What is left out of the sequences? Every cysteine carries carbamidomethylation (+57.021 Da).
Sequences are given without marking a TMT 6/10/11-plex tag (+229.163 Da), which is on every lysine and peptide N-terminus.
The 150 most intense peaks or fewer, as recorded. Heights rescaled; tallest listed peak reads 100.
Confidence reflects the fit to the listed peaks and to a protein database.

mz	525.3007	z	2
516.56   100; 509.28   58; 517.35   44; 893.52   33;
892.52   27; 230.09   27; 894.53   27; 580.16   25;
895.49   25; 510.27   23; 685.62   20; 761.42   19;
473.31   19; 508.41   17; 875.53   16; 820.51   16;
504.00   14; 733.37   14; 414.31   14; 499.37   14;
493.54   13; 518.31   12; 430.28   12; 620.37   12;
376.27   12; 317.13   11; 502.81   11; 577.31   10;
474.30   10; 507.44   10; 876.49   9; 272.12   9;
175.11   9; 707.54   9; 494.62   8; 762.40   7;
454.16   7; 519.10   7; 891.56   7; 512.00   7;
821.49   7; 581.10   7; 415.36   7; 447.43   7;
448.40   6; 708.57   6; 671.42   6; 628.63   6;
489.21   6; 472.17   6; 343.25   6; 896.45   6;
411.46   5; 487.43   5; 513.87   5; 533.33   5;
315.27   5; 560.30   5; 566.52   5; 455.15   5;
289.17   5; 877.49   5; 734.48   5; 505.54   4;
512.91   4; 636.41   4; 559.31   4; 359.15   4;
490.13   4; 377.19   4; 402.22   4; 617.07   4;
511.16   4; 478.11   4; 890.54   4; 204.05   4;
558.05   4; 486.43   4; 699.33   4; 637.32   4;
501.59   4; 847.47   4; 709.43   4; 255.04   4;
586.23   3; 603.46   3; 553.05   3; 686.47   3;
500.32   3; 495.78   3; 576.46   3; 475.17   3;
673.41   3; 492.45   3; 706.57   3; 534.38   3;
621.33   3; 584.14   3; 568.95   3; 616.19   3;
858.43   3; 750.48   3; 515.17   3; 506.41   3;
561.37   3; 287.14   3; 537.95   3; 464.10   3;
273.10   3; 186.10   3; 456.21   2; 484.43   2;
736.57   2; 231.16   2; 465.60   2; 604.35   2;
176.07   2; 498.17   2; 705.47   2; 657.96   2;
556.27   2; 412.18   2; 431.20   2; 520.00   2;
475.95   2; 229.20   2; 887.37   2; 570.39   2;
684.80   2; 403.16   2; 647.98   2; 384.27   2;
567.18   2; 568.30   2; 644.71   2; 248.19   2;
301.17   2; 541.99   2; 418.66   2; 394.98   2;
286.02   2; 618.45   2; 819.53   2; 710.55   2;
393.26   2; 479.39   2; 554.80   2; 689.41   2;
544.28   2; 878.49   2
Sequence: SPYQGIR, probability 60%
Measured neutral mass: 1048.587 Da
Annotation: p-H2O^2 516.56, y4 473.31, b6 875.53, y6 733.37, b2 414.31, b1 317.13, b3 577.31, b6 13C 876.49, y1 175.11, y5 636.41, b3-H2O 559.31, b4 705.47

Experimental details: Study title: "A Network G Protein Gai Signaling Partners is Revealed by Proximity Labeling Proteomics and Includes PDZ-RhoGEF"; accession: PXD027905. The sample was taken from Homo sapiens. The digestion used trypsin. Tandem mass spectra were obtained on Orbitrap Fusion by means of CID fragmentation. Expect fragment mass errors of up to 0.5 m/z.